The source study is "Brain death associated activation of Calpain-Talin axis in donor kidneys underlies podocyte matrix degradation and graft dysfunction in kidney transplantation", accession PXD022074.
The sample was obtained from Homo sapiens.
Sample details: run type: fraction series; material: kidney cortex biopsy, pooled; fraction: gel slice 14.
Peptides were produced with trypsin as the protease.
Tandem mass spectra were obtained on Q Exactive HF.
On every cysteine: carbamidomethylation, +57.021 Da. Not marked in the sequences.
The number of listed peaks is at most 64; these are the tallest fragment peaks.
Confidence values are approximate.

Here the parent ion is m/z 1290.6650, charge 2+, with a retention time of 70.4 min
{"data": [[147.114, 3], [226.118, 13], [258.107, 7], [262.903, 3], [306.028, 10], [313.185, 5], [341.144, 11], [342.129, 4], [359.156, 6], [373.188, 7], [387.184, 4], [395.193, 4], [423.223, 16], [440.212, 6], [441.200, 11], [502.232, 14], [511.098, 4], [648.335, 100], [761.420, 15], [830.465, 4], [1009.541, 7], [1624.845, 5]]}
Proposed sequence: QETVGTLDLGGASTQITFLPQFEK
P(correct): 90%
Modifications: none
Chemical formula: C115H182N28O39
Monoisotopic mass: 2579.3119 Da
Intensity explained: 85%
Backbone bonds with an ion: 7 of 23
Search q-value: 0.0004
Organism: Homo sapiens
Fragment matches: [(147.114, "y1"), (226.118, "internal PQ"), (258.107, "b2"), (341.144, "b3-H2O"), (342.129, "b3-NH3"), (359.156, "b3"), (373.188, "internal PQF"), (423.223, "y3"), (440.212, "b4-H2O"), (441.200, "b4-NH3"), (502.232, "internal PQFE"), (648.335, "y5"), (761.420, "y6"), (1009.541, "y8")]